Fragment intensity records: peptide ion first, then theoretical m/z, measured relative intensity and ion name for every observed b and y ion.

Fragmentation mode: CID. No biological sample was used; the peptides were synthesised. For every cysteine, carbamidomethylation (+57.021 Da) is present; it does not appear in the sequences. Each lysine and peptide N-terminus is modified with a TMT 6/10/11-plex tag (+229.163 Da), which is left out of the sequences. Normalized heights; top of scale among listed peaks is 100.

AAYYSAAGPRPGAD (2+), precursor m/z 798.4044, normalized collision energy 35
301.207;24 b1
359.156;17 y4
372.244;32 b2
515.257;1 y5
535.308;36 b3
612.310;11 y6
619.330;100 b10++
667.856;1 b11++
669.331;31 y7
696.367;11 b12++
698.371;31 b4
731.886;94 b13++
740.369;85 y8
785.403;16 b5
811.406;14 y9
856.440;33 b6
898.438;48 y10
927.477;46 b7
984.499;33 b8
1061.501;53 y11
1081.552;2 b9
1224.564;42 y12
1237.653;4 b10
1295.601;47 y13

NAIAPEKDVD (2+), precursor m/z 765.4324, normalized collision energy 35
344.213;15 b1
415.250;25 b2
466.250;4 y6++
501.769;3 y7++
528.334;39 b3
558.311;3 y8++
591.866;27 b7++
599.371;46 b4
649.379;100 b8++
696.424;12 b5
698.914;80 b9++
705.398;35 y4
825.467;12 b6
834.441;6 y5
931.493;50 y6
1002.531;37 y7
1115.615;13 y8
1186.652;8 y9

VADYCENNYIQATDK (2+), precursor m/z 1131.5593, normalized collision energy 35
329.239;6 b1
376.276;61 y1
400.276;12 b2
491.303;11 y2
515.303;100 b3
591.322;1 y8++
592.350;25 y3
663.387;27 y4
678.366;21 b4
791.446;32 y5
792.880;11 y11++
838.397;13 b5
904.530;39 y6
967.439;33 b6
1067.593;28 y7
1081.482;23 b7
1181.636;15 y8
1195.525;24 b8
1295.679;30 y9
1358.588;37 b9
1424.722;17 y10
1471.672;39 b10
1584.753;21 y11
1599.731;23 b11
1670.768;12 b12
1747.816;59 y12
1771.816;7 b13
1862.843;11 y13
1886.843;47 b14
1933.880;13 y14

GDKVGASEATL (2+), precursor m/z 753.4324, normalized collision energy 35
402.219;23 b2
458.287;5 b5++
493.805;13 b6++
537.321;15 b7++
601.843;99 b8++
637.361;100 b9++
687.885;52 b10++
759.477;3 b3
858.545;5 b4
986.604;5 b6
1073.635;1 b7
1104.646;22 y9
1202.678;3 b8
1219.673;1 y10
1273.715;2 b9